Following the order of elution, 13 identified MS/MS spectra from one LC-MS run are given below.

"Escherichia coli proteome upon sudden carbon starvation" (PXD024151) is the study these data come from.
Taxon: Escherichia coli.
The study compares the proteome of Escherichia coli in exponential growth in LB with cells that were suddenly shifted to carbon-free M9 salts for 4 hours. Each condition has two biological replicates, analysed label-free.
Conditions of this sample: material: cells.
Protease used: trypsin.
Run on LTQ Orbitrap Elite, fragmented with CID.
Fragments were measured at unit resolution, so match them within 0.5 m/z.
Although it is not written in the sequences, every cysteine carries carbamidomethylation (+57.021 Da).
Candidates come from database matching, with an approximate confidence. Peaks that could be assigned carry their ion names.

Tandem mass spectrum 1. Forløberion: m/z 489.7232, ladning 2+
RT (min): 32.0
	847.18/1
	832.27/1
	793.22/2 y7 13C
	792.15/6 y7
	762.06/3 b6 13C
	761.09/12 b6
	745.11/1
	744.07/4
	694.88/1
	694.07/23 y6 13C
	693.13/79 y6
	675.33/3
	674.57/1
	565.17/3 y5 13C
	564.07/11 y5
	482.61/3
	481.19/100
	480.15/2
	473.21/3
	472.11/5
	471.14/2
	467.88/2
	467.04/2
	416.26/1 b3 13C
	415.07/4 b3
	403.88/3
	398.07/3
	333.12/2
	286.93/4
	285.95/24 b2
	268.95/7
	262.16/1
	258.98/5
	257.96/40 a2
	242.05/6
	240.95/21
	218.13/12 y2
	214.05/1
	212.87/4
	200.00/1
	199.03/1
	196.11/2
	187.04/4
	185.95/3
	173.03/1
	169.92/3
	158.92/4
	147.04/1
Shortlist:
1. WVECADAK | almost certain

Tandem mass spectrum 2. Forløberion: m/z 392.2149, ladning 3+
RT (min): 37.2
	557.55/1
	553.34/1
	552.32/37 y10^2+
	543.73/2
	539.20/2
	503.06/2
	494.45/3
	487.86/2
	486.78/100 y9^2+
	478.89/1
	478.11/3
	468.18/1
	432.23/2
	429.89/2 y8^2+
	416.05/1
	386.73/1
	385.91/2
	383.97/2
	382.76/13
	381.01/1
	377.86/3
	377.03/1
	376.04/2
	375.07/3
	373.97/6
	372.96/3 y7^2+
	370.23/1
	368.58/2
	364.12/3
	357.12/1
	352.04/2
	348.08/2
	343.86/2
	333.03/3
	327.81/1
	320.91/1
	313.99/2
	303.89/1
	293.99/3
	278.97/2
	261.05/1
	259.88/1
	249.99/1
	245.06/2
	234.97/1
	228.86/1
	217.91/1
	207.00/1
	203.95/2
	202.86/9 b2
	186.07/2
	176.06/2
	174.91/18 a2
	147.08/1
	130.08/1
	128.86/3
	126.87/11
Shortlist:
1. AMNNLKDGLAK | almost certain

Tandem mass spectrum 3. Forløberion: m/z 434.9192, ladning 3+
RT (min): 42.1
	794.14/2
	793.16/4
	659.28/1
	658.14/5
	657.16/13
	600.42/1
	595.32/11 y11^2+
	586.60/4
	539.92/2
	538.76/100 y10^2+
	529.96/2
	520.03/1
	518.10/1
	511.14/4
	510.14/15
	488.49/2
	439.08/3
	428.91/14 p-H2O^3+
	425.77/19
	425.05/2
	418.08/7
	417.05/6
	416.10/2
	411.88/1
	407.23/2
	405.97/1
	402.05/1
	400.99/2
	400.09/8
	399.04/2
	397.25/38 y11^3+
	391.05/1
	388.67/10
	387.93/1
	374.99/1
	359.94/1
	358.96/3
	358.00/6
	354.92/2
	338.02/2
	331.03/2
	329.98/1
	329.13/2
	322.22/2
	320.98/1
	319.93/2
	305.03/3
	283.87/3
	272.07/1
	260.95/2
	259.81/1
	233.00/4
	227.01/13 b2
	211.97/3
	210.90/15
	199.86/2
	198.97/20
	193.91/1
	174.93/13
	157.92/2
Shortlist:
1. IITNLTEGASRK | highly likely

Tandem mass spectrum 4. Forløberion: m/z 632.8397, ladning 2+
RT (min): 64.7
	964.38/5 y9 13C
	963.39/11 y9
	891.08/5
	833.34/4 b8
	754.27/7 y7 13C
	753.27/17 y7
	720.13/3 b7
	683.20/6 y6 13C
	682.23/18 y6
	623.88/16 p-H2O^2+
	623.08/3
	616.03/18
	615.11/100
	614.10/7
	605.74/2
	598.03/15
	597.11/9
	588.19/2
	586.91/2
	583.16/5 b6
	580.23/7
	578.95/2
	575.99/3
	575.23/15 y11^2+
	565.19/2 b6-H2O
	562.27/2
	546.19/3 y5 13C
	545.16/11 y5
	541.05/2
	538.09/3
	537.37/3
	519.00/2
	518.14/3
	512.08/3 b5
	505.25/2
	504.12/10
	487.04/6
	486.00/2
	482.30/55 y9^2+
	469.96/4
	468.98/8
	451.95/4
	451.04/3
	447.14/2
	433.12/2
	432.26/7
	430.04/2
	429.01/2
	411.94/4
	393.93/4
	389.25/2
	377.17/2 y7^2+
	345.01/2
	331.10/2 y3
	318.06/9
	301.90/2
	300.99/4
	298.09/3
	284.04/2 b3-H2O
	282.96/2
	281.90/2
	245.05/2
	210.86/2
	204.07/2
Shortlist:
1. DGEPIAHLTGVR | almost certain

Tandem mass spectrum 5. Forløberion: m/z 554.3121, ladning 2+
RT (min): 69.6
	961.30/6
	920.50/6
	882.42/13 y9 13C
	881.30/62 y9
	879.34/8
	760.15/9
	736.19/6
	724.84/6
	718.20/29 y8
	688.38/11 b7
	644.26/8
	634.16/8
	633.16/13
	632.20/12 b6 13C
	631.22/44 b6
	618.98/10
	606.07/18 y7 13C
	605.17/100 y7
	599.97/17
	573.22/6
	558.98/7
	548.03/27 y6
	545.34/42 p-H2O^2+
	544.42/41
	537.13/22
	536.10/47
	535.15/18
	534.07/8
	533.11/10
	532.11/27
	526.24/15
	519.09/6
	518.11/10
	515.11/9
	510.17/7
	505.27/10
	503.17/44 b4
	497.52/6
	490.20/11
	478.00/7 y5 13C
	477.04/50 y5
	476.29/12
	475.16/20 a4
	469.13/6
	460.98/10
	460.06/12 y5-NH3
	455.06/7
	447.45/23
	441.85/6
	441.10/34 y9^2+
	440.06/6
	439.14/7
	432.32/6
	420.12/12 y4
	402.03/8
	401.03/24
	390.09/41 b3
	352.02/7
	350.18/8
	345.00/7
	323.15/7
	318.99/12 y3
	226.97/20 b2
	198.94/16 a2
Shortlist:
1. LIYLGAGTSGR | almost certain

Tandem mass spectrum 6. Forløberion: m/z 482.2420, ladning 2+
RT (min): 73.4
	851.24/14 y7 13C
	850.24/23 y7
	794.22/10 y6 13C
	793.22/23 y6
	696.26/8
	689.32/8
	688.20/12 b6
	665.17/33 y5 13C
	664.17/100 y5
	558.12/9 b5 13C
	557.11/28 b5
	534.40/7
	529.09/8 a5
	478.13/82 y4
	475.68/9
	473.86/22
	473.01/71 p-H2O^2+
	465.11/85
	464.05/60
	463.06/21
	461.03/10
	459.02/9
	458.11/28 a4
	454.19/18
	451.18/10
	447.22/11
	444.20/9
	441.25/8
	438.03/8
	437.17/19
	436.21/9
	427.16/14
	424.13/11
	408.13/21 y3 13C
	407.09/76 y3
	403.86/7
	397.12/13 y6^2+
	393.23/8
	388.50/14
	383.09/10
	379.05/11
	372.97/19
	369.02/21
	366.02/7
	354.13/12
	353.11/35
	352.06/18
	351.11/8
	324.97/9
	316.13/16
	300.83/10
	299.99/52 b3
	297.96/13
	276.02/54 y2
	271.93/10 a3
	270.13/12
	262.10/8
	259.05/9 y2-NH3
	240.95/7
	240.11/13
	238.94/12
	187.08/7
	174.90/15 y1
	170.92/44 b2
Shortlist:
1. LGEWAMTR | almost certain

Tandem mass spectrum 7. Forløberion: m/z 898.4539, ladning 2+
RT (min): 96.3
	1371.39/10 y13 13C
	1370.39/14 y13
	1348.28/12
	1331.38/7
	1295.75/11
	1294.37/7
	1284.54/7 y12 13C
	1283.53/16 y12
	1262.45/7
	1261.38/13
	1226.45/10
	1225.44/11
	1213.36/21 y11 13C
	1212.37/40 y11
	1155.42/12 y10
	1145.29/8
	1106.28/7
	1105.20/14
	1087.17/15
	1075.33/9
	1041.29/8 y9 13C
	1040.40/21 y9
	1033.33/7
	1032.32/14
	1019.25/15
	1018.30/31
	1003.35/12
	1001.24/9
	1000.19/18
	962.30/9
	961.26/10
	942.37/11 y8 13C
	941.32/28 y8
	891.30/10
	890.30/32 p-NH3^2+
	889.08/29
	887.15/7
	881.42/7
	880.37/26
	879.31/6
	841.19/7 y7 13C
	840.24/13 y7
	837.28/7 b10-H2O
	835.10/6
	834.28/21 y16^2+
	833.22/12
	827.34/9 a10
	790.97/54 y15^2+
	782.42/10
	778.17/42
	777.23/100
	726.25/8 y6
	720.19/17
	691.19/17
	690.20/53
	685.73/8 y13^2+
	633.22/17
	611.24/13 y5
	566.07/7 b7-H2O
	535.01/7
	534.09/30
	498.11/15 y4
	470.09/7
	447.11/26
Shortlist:
1. GASPLSAGDVTNDLSHVR | almost certain

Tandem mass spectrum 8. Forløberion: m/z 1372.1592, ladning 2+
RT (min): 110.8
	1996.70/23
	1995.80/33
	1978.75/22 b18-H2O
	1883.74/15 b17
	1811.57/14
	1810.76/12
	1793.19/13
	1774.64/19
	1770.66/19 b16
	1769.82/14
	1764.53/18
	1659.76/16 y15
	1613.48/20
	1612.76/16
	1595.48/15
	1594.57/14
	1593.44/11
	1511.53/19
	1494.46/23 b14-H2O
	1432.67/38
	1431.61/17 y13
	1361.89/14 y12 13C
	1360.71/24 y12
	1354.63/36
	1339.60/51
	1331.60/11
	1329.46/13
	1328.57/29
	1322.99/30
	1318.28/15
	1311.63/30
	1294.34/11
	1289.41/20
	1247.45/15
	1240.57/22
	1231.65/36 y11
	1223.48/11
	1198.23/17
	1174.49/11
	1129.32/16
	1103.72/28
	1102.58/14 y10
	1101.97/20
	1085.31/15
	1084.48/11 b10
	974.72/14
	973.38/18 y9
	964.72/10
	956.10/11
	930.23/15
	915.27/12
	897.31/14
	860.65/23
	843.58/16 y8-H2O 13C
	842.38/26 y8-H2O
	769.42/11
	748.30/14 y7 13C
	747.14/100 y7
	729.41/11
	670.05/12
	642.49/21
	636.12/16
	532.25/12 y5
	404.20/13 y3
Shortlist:
1. ALVEEEPSDNDLAEEELLSQGATQR | highly likely

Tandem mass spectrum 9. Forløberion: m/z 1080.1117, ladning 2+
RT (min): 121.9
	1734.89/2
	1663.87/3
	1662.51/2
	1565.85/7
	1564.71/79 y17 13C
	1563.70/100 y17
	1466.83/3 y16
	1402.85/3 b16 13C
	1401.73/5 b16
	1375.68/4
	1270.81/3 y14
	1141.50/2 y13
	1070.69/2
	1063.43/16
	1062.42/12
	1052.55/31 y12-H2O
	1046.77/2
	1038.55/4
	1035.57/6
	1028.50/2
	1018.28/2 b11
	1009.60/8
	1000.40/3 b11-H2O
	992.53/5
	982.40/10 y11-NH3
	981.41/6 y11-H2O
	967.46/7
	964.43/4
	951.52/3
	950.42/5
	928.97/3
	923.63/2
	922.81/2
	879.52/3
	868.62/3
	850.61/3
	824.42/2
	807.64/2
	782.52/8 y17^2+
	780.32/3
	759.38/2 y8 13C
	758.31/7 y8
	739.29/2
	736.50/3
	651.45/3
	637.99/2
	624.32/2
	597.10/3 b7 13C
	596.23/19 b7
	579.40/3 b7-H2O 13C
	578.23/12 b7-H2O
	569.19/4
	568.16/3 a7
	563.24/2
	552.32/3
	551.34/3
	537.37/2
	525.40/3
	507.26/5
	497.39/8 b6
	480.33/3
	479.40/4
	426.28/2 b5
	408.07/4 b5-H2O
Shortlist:
1. APSVAAVPPVEAAAAVSPLASGVK | highly likely

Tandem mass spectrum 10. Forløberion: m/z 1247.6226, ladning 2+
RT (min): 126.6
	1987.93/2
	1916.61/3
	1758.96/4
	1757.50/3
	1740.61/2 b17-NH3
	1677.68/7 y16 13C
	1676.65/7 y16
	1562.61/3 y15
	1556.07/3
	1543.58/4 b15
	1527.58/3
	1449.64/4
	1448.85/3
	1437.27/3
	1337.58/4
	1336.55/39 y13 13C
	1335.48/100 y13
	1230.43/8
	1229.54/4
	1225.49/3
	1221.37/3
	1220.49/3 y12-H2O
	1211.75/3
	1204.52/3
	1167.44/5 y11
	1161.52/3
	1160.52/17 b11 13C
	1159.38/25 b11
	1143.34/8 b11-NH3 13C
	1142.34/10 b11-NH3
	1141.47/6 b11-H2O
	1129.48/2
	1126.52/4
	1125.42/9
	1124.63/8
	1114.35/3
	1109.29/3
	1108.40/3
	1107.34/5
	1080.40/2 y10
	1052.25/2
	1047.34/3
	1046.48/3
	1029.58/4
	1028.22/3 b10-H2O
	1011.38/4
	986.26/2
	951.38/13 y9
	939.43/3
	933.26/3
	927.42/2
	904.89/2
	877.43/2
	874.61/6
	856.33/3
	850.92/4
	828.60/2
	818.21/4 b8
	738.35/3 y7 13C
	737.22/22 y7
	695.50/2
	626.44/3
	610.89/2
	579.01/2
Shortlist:
1. TNVSDGMLNNIPASETISAAGIYR | highly likely

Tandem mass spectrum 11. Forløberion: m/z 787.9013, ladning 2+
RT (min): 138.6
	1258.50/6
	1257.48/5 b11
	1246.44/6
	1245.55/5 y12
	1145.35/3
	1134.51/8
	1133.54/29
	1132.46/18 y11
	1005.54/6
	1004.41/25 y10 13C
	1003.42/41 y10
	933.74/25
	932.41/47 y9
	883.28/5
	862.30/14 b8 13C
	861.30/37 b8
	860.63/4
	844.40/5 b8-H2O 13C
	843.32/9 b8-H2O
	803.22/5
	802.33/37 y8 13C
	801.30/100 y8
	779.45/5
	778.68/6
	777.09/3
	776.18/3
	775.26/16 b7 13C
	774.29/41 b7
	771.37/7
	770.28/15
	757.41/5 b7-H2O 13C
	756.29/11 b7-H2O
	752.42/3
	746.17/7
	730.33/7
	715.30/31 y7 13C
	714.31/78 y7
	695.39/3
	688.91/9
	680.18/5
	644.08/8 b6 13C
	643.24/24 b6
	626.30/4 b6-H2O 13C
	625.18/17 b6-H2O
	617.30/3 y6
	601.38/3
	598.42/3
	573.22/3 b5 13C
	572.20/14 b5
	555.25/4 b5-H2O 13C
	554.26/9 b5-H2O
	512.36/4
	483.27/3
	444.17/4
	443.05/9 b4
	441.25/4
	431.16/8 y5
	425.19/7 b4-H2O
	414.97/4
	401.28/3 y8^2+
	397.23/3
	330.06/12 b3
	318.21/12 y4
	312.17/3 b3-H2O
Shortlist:
1. SELLEAMSPWLGGGK | almost certain

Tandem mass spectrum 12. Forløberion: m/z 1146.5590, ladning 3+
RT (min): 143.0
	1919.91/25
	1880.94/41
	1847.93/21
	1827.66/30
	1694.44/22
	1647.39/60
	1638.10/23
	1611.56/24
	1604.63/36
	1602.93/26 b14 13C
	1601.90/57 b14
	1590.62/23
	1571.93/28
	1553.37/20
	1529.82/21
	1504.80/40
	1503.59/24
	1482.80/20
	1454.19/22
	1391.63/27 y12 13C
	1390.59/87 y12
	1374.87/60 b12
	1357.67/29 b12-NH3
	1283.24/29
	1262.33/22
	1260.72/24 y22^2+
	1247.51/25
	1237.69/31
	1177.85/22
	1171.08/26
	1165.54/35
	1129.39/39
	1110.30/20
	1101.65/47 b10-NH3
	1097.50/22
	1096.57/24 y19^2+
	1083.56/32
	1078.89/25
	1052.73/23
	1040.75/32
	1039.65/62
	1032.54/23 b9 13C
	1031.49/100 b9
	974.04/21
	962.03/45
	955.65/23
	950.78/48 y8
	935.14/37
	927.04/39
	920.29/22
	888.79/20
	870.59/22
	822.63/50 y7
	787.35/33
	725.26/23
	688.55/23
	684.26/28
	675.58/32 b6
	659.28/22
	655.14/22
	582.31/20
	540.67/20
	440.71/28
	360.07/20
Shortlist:
1. AFLDEVDQLSQQNISMDLPETLQSQAM(ox)LEK | highly likely

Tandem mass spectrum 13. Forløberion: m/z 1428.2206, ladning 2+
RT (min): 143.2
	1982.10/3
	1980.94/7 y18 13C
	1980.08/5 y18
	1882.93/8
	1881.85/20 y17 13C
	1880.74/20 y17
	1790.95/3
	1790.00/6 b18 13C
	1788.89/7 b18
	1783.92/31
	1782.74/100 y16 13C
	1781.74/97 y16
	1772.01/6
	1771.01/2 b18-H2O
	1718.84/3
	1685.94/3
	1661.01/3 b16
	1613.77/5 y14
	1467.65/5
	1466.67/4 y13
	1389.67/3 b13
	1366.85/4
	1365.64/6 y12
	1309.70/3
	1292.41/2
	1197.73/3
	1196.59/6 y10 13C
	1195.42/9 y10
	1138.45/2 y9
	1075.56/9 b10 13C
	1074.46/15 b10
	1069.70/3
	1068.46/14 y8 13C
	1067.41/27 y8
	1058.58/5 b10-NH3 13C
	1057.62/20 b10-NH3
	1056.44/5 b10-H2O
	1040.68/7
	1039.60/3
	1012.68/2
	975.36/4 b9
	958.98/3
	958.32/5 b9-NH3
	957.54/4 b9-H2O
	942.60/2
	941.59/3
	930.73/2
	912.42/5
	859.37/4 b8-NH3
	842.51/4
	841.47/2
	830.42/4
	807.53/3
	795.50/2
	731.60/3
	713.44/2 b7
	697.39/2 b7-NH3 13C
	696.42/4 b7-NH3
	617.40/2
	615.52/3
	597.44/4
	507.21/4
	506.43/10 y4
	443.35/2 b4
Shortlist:
1. VQNTNGVYVVPAFTGLGAPYWDPYAR | almost certain